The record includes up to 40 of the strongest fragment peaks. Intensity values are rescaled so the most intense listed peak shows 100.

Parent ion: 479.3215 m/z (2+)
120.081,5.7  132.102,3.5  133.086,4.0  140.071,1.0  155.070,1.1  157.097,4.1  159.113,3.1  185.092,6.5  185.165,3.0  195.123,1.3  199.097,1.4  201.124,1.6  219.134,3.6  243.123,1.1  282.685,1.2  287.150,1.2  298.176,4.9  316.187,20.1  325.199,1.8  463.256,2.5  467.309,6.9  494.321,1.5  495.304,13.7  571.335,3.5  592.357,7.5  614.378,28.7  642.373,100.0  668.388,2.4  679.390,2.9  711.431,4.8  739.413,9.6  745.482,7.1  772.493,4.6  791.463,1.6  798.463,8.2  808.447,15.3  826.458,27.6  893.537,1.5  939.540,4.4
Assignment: LLGITIKSL
Conf.: 50%
Not ruled out: VLAKTLISL (prob. 15%)
Observed mass: 956.628 Da
Annotated peaks (top candidate):
y1	132.102
y2	219.134
y2-H2O	201.124
Probable second peptide in the scan: APRAVFPSI/2 at m/z 479.28, with y3 316.187, b3 325.199, y4 463.256, b5 495.304, b6 642.373, b8 826.458

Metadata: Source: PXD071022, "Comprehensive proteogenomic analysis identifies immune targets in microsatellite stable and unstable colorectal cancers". The sample was prepared from Homo sapiens. Recorded for this sample: material: primary tumor tissue (colon); clinical group: colorectal adenocarcinoma; extract: HLA class I peptides (W6/32 immunoprecipitation). Protease: none. Which instrument? Orbitrap Ascend.